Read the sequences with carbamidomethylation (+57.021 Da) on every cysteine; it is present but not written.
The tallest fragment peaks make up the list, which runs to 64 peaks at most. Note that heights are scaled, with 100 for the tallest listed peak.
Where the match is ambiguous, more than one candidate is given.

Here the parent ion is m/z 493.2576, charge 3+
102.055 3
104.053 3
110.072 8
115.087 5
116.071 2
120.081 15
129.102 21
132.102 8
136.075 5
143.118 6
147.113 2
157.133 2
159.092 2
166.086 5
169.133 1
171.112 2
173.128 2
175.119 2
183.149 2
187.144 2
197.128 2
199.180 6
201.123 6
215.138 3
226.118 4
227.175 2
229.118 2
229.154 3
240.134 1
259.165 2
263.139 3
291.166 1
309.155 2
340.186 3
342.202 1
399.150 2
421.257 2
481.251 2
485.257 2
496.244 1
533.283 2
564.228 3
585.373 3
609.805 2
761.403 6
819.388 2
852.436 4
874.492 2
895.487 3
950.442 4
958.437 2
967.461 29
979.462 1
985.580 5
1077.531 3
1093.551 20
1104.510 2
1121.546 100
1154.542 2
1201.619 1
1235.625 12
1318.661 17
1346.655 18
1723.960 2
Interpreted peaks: y1 at 132.10; b7 at 852.44; b8 at 967.46; b10 at 1121.55; b11++ at 609.81; b12 at 1346.66; y3-NH3 at 340.19; b8-NH3 at 950.44; b10-NH3 at 1104.51; a10 at 1093.55; a12 at 1318.66; internal PQ at 226.12; imm(F) at 120.08; imm(Y) at 136.08
First choice: TRAYGFRDPGPQL (very likely)
Modified residues: none | Formula: C66H100N20O19 | Theoretical neutral mass: 1476.7474 Da | Error: +2.4 ppm | Bond coverage: 5 of 12 | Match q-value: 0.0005 | Protein match: Chromogranin-A (Chga, P26339) | Residues: 390-402 | Taxon: Mus musculus

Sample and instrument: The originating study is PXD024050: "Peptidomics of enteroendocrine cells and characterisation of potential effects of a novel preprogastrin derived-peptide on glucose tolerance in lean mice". Taxonomy: Mus musculus. No protease was used to prepare these peptides. The data come from Q Exactive.